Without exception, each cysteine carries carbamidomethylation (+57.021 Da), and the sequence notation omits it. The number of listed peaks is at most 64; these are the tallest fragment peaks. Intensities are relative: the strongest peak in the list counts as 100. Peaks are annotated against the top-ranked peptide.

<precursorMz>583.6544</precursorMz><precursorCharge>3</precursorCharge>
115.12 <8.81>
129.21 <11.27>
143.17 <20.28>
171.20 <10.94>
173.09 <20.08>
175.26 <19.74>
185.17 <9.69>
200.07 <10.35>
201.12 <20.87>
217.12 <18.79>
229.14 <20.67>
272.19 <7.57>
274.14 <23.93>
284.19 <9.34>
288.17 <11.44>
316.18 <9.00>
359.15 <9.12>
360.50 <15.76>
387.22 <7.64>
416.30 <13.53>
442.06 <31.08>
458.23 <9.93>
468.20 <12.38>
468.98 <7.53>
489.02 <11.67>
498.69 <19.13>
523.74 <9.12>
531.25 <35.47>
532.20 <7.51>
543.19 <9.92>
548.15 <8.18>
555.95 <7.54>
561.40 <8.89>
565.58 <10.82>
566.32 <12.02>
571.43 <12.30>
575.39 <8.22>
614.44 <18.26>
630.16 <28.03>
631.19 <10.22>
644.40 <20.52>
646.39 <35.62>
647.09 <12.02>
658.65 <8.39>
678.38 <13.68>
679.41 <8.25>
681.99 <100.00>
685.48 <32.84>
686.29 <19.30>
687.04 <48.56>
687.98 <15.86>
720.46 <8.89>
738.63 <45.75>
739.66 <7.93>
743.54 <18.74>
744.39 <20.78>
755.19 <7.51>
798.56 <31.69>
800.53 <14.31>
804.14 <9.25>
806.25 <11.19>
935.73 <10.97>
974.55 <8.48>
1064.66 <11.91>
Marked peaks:
115.12 → a2
143.17 → b2
175.26 → y1
272.19 → y5^2
274.14 → b3
288.17 → y2
387.22 → b4
458.23 → b5
614.44 → y6
646.39 → y13^2
681.99 → y14^2
685.48 → y7 or b8
738.63 → y15^2
798.56 → y8
804.14 → y16^2
935.73 → y9
1064.66 → y10 or b11
Proposed peptide: AAMLAGAVEHLAATPGIR
Probability: 99%
Modified residues: none
Elemental formula: C76H129N23O22S
Precursor error: +0.6 ppm
Taxon: Methylorubrum extorquens
Order not shown by the fragments: G6-E9, L11-A12, T14-G16

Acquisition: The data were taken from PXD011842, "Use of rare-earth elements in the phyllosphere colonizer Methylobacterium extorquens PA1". This one is from Methylorubrum extorquens PA1. Recorded for this sample: strain: PA1; material: bacterial cells. Proteolysis: trypsin. Fragmentation by HCD; spectra measured on Orbitrap Fusion. Fragment masses are of low resolution, good to about 0.5 m/z.